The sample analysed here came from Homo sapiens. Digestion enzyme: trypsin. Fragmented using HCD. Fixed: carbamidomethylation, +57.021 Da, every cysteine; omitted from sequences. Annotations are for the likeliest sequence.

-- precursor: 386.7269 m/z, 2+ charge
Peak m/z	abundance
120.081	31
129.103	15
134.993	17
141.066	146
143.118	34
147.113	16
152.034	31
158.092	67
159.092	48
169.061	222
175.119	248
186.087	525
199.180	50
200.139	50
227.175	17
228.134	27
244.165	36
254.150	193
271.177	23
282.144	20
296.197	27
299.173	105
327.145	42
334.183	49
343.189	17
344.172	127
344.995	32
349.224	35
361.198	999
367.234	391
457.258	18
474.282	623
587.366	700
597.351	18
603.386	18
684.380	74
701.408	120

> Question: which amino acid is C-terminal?
Arginine, R.

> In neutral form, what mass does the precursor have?
By the relation M = (m/z − 1.00728) × 2, M is 771.439 Da.

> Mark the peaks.
175.12 = y1 +R; 361.20 = y2 +W; 474.28 = y3 +I; 587.37 = y4 +L; 701.41 = y5 +N; 186.09 = b2 +AN; 299.17 = b3 +L; 343.19 = y2-H2O; 344.17 = y2-NH3; 457.26 = y3-NH3; 684.38 = y5-NH3; 169.06 = b2-NH3; 282.14 = b3-NH3; 158.09 = a2; 271.18 = a3; 199.18 = LI-CO internal; 200.14 = NL-CO internal; 227.18 = LI internal; 228.13 = NL internal; 159.09 = immonium W

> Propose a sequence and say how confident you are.
ANLIWR
How sure: 95%
Alternatives: ANILWR, probability 5%

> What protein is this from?
Glucocorticoid modulatory element-binding protein 2 (GMEB2, Q9UKD1), residues 101 to 106 (other genes whose proteins hold it: 2).